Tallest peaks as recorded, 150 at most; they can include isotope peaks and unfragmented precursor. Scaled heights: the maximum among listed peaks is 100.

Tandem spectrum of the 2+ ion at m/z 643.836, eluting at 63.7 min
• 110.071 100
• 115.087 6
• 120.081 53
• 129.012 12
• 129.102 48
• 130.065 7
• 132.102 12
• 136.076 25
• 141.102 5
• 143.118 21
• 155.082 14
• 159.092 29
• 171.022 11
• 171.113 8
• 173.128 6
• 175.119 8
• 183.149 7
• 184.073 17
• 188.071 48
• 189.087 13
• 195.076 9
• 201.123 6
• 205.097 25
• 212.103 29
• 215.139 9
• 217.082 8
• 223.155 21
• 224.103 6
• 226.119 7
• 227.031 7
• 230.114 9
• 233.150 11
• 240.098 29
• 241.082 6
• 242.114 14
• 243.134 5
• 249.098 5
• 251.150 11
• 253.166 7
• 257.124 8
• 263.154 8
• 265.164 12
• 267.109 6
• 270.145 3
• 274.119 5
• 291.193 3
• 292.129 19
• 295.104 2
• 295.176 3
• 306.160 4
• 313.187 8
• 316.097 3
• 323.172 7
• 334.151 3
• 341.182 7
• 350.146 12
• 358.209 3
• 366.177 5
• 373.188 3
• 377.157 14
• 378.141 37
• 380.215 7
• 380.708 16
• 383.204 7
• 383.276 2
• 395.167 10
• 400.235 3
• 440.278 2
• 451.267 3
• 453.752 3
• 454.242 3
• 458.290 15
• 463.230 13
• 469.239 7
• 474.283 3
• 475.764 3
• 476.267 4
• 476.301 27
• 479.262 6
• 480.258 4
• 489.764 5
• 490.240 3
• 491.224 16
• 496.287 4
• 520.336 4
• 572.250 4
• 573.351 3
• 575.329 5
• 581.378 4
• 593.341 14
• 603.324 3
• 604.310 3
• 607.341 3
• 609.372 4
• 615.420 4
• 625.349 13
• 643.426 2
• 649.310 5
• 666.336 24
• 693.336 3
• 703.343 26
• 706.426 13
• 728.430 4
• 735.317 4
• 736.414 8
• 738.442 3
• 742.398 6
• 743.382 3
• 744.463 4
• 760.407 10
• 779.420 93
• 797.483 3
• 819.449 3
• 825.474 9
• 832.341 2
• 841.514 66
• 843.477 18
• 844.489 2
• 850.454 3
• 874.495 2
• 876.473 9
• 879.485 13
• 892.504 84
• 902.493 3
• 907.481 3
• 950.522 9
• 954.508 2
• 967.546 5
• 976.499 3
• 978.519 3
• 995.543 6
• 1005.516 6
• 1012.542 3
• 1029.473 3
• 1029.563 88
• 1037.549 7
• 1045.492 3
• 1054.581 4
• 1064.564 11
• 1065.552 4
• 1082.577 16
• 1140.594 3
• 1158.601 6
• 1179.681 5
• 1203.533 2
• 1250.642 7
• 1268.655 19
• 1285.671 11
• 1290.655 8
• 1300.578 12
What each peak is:
205.097  y1 +W
292.129  y2 +S
666.336  y5 +RFA
779.420  y6 +L
892.504  y7 +I
1029.563  y8 +H
1158.601  y9 +E
395.167  b3 +QEH
995.543  b8
1082.577  b9 +S
274.119  y2-H2O
649.310  y5-NH3
874.495  y7-H2O
1012.542  y8-NH3
1140.594  y9-H2O
240.098  b2-H2O
241.082  b2-NH3
377.157  b3-H2O
378.141  b3-NH3
490.240  b4-H2O
491.224  b4-NH3
603.324  b5-H2O
604.310  b5-NH3
760.407  b6-NH3
380.215  b6-H2O^2
380.708  b6-NH3^2
907.481  b7-NH3
453.752  b7-H2O^2
454.242  b7-NH3^2
978.519  b8-NH3
489.764  b8-NH3^2
1064.564  b9-H2O
1065.552  b9-NH3
230.114  a2
967.546  a8
1054.581  a9
223.155  internal HI-CO
249.098  internal EH-H2O
251.150  internal HI
267.109  internal EH
383.276  internal ILR
520.336  internal HILR
110.071  imm(H)
120.081  imm(F)
159.092  imm(W)
Peptide candidates:
1) QEHILRFASW (confidence 99%)
Modified residues: none | Chemical formula: C60H87N17O15 | Theoretical neutral mass: 1285.6568 Da | Backbone bonds with an ion: 7 of 9 | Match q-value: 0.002 | Organism: Homo sapiens | Stretches of unproven order: R6-A8

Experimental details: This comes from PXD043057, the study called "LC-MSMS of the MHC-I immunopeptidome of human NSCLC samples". This one is from Homo sapiens. Protease digestion: not performed. Recorded on orbitrap.